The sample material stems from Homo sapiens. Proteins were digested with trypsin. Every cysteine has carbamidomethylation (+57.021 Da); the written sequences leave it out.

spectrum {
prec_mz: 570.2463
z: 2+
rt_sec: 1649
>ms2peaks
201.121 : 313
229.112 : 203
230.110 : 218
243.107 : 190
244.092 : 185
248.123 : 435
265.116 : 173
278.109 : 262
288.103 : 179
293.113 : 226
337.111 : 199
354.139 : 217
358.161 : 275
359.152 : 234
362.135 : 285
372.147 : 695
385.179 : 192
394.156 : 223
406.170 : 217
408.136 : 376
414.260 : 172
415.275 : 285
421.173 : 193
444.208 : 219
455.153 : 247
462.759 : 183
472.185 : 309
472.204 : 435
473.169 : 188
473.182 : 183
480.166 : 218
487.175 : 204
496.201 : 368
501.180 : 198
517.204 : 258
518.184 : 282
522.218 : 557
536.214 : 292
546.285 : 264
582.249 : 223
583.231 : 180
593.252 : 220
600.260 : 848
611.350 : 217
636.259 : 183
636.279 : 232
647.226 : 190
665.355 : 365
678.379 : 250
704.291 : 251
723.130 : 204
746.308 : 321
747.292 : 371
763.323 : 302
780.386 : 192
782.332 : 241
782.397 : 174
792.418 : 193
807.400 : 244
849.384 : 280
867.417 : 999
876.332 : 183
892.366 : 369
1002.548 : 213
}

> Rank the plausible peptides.
DIENQYETQ
How sure: 0.95
Alternatives: none close

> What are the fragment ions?
* 248.123 = y2
* 782.332 = y6
* 358.161 = b3
* 472.204 = b4
* 600.260 = b5
* 763.323 = b6
* 892.366 = b7
* 230.110 = y2-18
* 359.152 = y3-18
* 522.218 = y4-18
* 582.249 = b5-18
* 583.231 = b5-17
* 201.121 = a2
* 444.208 = a4
* 406.170 = internal NQY
* 421.173 = internal QYE

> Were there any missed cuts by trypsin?
The peptide contains none.

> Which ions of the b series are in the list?
b3, b4, b5, b6 and b7.

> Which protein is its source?
Keratin, type I cytoskeletal 9 (KRT9, P35527), residues 340 to 348.

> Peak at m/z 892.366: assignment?
What appears at m/z 892.366 is b7, namely the first 7 residues (DIENQYE), charge 1+.